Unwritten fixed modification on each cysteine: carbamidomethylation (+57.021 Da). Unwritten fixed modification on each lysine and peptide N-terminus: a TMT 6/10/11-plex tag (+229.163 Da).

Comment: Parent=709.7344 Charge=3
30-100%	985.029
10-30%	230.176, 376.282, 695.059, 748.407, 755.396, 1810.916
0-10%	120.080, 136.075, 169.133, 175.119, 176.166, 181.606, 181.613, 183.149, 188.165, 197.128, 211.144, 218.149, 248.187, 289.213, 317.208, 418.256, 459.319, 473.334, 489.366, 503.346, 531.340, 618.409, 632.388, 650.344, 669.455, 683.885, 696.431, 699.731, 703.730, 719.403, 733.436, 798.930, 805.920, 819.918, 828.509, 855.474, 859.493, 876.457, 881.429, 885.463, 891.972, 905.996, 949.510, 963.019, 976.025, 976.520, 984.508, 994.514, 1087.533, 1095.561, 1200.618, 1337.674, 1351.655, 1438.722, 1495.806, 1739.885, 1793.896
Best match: STLTPVVISNMDEIK plus a sodium ion in place of a proton (+21.982 Da), site not determined
Probability correct: 90%
Alternative assignments: none close
Measured neutral mass: 2126.181 Da
Matched peaks: 289.21 = a1; 317.21 = b1; 376.28 = y1; 418.26 = b2; 489.37 = y2; 503.35 = a3; 531.34 = b3; 618.41 = y3; 632.39 = b4; 650.34 = y9^2; 703.73 = precursor-18^3; 748.41 = y11^2; 798.93 = y12^2; 828.51 = b6; 855.47 = y13^2; 906.00 = y14^2; 1087.53 = y7; 1200.62 = y8; 1495.81 = y11

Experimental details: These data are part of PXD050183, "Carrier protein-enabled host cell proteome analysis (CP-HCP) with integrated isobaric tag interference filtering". Organism(s): Escherichia coli. Recorded for this sample: strain: DH5-alpha; material: cell lysate digest; medium: LB broth. Digestion: trypsin. Acquisition: HCD on Orbitrap Fusion.